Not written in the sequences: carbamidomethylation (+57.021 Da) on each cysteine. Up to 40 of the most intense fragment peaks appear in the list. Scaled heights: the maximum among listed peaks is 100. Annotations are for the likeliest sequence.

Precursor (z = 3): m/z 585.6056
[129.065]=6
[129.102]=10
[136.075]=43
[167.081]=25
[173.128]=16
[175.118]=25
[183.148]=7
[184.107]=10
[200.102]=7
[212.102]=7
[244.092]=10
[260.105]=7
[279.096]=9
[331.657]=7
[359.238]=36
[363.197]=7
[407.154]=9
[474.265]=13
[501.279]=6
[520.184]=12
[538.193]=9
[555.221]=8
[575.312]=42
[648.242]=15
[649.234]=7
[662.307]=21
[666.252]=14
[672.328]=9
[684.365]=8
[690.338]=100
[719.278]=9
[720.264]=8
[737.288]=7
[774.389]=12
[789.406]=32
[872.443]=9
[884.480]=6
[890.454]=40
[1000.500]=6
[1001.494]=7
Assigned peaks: 175.12 [y1 +R]; 359.24 [y3 +AL]; 474.27 [y4 +D]; 575.31 [y5 +T]; 690.34 [y6 +D]; 789.41 [y7 +V]; 890.45 [y8 +T]; 260.11 [b2 +QM]; 538.19 [b4 +YD]; 666.25 [b5 +Q]; 737.29 [b6 +A]; 672.33 [y6-H2O]; 872.44 [y8-H2O]; 1000.50 [y9-H2O]; 1001.49 [y9-NH3]; 520.18 [b4-H2O]; 648.24 [b5-H2O]; 719.28 [b6-H2O]; 720.26 [b6-NH3]; 200.10 [internal QA]; 244.09 [internal DQ]; 279.10 [internal YD]; 407.15 [internal YDQ]; 136.08 [immonium Y]
Assignment: QMYDQAQTVDTDALR
Confidence in the match: near certain
Calculated monoisotopic mass: 1753.7941 Da
Mass error: +0.5 ppm
Matched intensity: 74%
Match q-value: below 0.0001
Order not fixed by the main ion series: Q1-M2, Y3-D4, A13-L14

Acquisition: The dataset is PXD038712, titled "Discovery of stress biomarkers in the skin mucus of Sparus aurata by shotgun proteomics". Sampled organism(s): Sparus aurata. Sample details: material: skin mucus; treatment: hypoxia. Proteins were cut into peptides with trypsin. Run on Q Exactive.